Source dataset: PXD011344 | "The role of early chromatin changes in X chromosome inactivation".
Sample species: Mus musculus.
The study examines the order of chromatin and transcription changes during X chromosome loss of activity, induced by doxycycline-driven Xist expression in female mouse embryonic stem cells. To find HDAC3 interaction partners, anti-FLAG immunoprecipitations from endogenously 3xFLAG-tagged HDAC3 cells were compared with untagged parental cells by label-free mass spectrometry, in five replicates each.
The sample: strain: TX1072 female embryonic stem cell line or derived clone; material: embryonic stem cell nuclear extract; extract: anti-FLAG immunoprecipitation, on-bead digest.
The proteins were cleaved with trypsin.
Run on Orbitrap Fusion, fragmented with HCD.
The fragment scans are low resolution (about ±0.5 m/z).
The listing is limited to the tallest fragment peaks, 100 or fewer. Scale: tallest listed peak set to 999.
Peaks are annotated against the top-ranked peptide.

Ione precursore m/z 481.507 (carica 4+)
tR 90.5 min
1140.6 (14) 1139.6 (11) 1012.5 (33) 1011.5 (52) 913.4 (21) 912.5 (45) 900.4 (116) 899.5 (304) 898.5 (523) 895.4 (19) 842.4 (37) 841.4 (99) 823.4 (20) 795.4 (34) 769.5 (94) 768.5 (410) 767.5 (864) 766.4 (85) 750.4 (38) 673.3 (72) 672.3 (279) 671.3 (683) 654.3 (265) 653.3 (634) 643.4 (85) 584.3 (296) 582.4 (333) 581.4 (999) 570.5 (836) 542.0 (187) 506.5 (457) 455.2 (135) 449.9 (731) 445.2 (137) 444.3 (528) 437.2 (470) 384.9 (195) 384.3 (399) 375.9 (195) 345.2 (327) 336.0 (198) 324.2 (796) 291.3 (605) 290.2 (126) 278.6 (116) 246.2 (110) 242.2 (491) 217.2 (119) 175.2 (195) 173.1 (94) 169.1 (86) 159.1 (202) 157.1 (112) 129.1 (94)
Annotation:
* 157.1 = y1-H2O
* 159.1 = imm W
* 169.1 = b2-H2O
* 173.1 = y3++
* 175.2 = y1
* 246.2 = y2
* 291.3 = y5++
* 324.2 = b3
* 345.2 = y3
* 384.3 = y6++
* 437.2 = b4
* 444.3 = y4
* 445.2 = y4 iso1
* 449.9 = y7++
* 506.5 = y8++
* 542.0 = y9++
* 570.5 = y10++
* 581.4 = y5
* 582.4 = y5 iso1
* 584.3 = b5
* 643.4 = a6
* 653.3 = b6-H2O
* 654.3 = b6-H2O iso1
* 671.3 = b6
* 672.3 = b6 iso1
* 750.4 = y6-NH3
* 766.4 = b7-H2O
* 767.5 = y6
* 768.5 = y6 iso1
* 823.4 = b8-H2O
* 841.4 = b8
* 842.4 = b8 iso1
* 898.5 = y7
* 899.5 = y7 iso1
* 912.5 = b9
* 913.4 = b9 iso1
* 1011.5 = y8
* 1012.5 = y8 iso1
* 1139.6 = y10
Potential peptides:
1) DAHLFSIGAIMWHVVAR (confident)
Formula: C89H135N25O21S
Theoretical neutral mass: 1921.9985 Da
Intensity explained: 86%
Order taken from the database: D1-H3